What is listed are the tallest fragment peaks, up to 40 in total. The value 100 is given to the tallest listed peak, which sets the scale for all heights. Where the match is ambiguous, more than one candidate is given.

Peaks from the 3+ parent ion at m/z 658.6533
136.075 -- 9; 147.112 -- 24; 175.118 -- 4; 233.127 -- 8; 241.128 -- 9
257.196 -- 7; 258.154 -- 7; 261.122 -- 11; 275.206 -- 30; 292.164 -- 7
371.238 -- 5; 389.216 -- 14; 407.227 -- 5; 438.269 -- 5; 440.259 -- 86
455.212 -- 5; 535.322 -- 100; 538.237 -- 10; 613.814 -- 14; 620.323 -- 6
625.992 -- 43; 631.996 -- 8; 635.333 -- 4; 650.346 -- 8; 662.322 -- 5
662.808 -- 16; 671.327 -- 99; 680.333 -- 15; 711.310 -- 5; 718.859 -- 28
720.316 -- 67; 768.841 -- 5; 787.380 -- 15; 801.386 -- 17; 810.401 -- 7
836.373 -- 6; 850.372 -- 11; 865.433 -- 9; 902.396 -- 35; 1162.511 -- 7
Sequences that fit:
* TRLS(ph)PPRASYDDPYKK [99%]
PTMs: phosphorylation on S4
Theoretical neutral mass: 1972.9408 Da
Error: -1.4 ppm
Share of listed intensity explained: 84%
From protein: RNA-binding protein 14 (Rbm14, Q8C2Q3)
Residues: 579-594
Organism: Mus musculus
Residues whose order the peaks leave open: T1-R2, P5-D11
Peak identities: imm Y = 136.075, y(1) = 147.112, internal PY-CO = 233.127, b(2)-NH3 = 241.128, y(2)-H2O = 257.196, b(2) = 258.154, internal PY = 261.122, y(2) = 275.206, internal YK = 292.164, b(3) = 371.238, internal PYK = 389.216, y(3) = 438.269, b(4)-H3PO4 = 440.259, y(4) = 535.322, b(4) = 538.237, b(11)-H3PO4++ = 613.814, precursor-H3PO4+++ = 625.992, y(5) = 650.346, b(11)++ = 662.808, b(12)-H3PO4++ = 671.327, b(12)-H2O++ = 711.310, y(12)++ = 718.859, b(12)++ = 720.316, b(13)++ = 768.841, b(14)-H3PO4++ = 801.386, b(14)++ = 850.372, b(15)-H3PO4++ = 865.433

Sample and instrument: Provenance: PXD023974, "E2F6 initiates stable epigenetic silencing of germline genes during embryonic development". Species of origin: Mus musculus. Experimental condition: strain: E14TG2a embryonic stem cells; material: nuclear extract; genotype: 3xHA-E2F6 expressing; treatment: anti-HA immunoprecipitation. These spectra were measured on Q Exactive Plus.